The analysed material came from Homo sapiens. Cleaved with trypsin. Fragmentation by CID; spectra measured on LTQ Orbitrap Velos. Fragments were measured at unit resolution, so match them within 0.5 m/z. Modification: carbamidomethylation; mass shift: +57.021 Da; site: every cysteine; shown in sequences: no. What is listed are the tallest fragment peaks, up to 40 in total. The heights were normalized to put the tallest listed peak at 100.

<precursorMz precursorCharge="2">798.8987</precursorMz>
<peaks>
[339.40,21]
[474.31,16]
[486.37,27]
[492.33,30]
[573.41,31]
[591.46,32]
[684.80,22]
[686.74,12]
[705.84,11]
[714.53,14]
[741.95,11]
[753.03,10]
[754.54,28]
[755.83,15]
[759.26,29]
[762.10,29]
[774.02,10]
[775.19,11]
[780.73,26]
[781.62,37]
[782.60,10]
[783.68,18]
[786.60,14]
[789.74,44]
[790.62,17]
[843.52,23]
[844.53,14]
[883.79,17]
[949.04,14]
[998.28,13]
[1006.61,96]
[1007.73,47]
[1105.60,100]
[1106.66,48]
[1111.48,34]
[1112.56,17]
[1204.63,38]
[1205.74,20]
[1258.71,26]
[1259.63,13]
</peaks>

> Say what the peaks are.
339.40 = y3 | 486.37 = y4 | 714.53 = y6 | 843.52 = y7 | 1006.61 = y8 | 1105.60 = y9 | 1204.63 = y10 | 492.33 = b5 | 591.46 = b6 | 754.54 = b7 | 1258.71 = b11 | 474.31 = b5-H2O | 573.41 = b6-H2O | 789.74 = p-H2O^2 | 844.53 = y7+i | 1007.73 = y8+i | 1106.66 = y9+i | 1205.74 = y10+i | 1259.63 = b11+i

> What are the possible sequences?
  GTAYVVYEDIFDAK[Label:13C(6)] (prob. 0.99)

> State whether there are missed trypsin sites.
Zero.